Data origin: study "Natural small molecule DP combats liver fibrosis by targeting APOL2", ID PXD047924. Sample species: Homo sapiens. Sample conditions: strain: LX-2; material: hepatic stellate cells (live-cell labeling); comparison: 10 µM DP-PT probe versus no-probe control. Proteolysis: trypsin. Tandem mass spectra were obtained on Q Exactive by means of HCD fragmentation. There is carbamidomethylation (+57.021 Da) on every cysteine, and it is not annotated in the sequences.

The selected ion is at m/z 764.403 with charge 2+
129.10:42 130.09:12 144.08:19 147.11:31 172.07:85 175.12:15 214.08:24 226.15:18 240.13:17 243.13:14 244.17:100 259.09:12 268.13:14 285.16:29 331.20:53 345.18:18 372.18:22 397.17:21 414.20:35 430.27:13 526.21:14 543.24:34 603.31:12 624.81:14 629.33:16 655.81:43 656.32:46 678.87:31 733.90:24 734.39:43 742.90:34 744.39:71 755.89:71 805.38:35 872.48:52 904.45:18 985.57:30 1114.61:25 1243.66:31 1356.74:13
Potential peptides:
  (carb)-QIEELKGQEVSPK | 80%
Fragment assignments:
129.10 42 y1-H2O+
130.09 12 y1-NH3+
144.08 19 a1+
147.11 31 y1+
172.07 85 b1+
175.12 15 unassigned
214.08 24 unassigned
226.15 18 y2-H2O+
240.13 17 unassigned
243.13 14 int IE
244.17 100 y2+
259.09 12 int EE
268.13 14 b2-NH3+
285.16 29 b2+
331.20 53 y3+
345.18 18 unassigned
372.18 22 int IEE
397.17 21 b3-NH3+
414.20 35 b3+
430.27 13 y4+
526.21 14 b4-NH3+
543.24 34 b4+
603.31 12 unassigned
624.81 14 unassigned
629.33 16 unassigned
655.81 43 unassigned
656.32 46 unassigned
678.87 31 y12++
733.90 24 unassigned
734.39 43 unassigned
742.90 34 unassigned
744.39 71 y7+
755.89 71 precursor-NH3++
805.38 35 unassigned
872.48 52 y8+
904.45 18 unassigned
985.57 30 y9+
1114.61 25 y10+
1243.66 31 y11+
1356.74 13 y12+